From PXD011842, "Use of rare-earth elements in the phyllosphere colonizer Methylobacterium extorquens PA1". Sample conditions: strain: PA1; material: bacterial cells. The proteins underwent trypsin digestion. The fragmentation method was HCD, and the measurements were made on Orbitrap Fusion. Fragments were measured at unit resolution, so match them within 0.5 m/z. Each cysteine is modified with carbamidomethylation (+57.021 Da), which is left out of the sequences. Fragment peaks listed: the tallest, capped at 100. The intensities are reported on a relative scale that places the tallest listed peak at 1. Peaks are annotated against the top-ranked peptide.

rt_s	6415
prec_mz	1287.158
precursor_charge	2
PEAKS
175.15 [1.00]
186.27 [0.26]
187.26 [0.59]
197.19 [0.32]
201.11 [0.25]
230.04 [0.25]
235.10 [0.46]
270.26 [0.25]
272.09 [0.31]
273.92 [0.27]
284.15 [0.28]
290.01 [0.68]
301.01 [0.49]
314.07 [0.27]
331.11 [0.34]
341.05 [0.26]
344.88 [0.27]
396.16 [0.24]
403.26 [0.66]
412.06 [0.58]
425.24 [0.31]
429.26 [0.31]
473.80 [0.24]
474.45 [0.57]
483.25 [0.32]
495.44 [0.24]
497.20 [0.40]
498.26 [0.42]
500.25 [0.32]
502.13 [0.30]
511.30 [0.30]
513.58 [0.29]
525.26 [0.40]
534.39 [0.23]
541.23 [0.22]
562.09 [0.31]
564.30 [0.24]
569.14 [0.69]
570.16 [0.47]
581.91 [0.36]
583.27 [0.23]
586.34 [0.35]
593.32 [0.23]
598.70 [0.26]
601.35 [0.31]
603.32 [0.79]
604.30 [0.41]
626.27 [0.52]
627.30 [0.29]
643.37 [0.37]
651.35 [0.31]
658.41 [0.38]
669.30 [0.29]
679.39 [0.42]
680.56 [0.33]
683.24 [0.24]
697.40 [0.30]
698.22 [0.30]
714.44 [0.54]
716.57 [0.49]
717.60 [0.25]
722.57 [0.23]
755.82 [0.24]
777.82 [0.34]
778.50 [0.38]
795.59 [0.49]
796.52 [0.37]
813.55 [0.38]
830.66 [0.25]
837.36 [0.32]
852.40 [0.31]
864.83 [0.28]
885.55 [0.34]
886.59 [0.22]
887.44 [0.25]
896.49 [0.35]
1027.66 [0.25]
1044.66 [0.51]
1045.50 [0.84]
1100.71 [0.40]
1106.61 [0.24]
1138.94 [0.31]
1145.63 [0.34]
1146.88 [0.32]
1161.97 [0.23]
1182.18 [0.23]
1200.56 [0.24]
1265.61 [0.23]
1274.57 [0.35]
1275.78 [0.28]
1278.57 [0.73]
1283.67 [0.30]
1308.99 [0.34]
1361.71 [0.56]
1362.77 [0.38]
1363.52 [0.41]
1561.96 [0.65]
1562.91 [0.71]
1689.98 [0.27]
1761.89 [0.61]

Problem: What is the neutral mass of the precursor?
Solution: The m/z less the proton mass (1.00728), all multiplied by 2, is 2572.301 Da.

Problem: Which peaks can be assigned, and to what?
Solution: 175.15 y1, 187.26 a2, 197.19 b2-H2O, 403.26 y3, 474.45 y4, 498.26 b5-NH3, 586.34 b6, 603.32 y5, 604.30 y5 isotope, 643.37 b7, 697.40 b8-NH3, 714.44 b8, 716.57 y6, 717.60 y6 isotope, 813.55 b9, 886.59 y8, 1027.66 y10-NH3, 1044.66 y10, 1145.63 y11, 1274.57 y12, 1278.57 prec-H2O++, 1361.71 y13, 1362.77 y13 isotope, 1561.96 y15, 1562.91 y15 isotope, 1689.98 y16

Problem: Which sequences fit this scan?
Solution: TLADNAGAVAQSLSETGTGLIEALDR - high, 99%